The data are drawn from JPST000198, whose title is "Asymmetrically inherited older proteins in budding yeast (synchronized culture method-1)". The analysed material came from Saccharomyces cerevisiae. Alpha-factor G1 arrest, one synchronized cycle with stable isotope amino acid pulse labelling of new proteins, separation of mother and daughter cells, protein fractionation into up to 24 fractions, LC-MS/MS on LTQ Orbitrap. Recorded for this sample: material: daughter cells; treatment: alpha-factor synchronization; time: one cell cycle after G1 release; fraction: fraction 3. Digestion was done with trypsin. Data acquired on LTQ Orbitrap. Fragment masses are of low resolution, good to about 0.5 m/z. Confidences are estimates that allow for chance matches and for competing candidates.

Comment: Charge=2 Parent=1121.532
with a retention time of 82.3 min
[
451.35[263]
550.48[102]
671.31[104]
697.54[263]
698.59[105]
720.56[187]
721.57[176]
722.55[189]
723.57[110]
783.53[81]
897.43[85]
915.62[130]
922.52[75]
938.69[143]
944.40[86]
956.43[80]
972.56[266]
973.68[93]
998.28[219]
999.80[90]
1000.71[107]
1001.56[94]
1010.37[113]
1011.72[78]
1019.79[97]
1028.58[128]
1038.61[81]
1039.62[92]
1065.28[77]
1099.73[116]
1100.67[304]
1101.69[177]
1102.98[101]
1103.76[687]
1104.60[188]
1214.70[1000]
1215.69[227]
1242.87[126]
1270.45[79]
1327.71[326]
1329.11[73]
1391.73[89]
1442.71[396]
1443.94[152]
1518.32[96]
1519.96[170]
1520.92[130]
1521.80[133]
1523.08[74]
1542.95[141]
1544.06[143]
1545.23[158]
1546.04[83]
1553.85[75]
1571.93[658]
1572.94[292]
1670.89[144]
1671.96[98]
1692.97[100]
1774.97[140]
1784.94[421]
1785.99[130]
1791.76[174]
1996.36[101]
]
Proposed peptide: WSAINVEDINQC[Carbamidomethyl]DFVYLR
Match probability: 0.99
Alternatives: nothing close
Calculated monoisotopic mass: 2241.0525 Da; Intensity explained: 55%; Protein: Cell division control protein 10 (CDC10, P25342); Location: 255-272; Measured neutral mass: 2241.049 Da; Order not shown by the fragments: W1-I4, C12-D13, Y16-R18
Fragment assignments: 1214.70 (y9); 1571.93 (y12); 1784.94 (y14); 1442.71 (y11); 1327.71 (y10); 1100.67 (y8); 1572.94 (y12+i); 972.56 (y7); 451.35 (y3); 697.54 (y5); 1215.69 (y9+i); 1101.69 (y8+i); 1791.76 (b15); 1670.89 (y13); 915.62 (b8); 1785.99 (y14+i); 1028.58 (b9); 698.59 (y5+i); 671.31 (b6); 550.48 (y4); 1692.97 (b14); 1671.96 (y13+i); 973.68 (y7+i); 897.43 (b8-H2O); 783.53 (b7-NH3); 1011.72 (b9-NH3); 1553.85 (y12-H2O)